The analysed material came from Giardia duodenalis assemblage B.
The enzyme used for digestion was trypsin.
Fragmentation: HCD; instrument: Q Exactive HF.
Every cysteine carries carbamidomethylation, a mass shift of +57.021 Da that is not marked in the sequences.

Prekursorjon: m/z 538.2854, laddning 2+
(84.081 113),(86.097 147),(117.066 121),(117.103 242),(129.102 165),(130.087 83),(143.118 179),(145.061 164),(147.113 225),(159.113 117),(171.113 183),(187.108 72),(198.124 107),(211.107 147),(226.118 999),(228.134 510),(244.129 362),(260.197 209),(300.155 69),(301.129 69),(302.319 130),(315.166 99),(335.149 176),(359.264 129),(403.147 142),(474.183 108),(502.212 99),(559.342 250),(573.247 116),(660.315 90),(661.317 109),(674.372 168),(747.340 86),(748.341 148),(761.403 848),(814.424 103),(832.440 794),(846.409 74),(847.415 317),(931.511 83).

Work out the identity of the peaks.
imm. K-NH3 (84.08) | imm. L/I (86.10) | a2 (117.07) | y1-H2O (129.10) | y1-NH3 (130.09) | int. VA-CO (143.12) | b2 (145.06) | y1 (147.11) | int. SV-CO (159.11) | int. VA (171.11) | int. SV (187.11) | b3-H2O (226.12) | b3 (244.13) | y2 (260.20) | int. AEV (300.16) | b4 (315.17) | y3 (359.26) | int. SDAE (403.15) | y5 (559.34) | y6 (674.37) | y7 (761.40) | y8-H2O (814.42) | y8 (832.44) | y9 (931.51)

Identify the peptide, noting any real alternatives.
1) GSVASDAEVLK (0.99)

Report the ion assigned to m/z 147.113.
The m/z 147.113 peak is y1, meaning the last residue (K), charge 1+.

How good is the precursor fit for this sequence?
Against the calculated m/z of 538.2851, the error is +0.5 ppm.

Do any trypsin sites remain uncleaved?
No.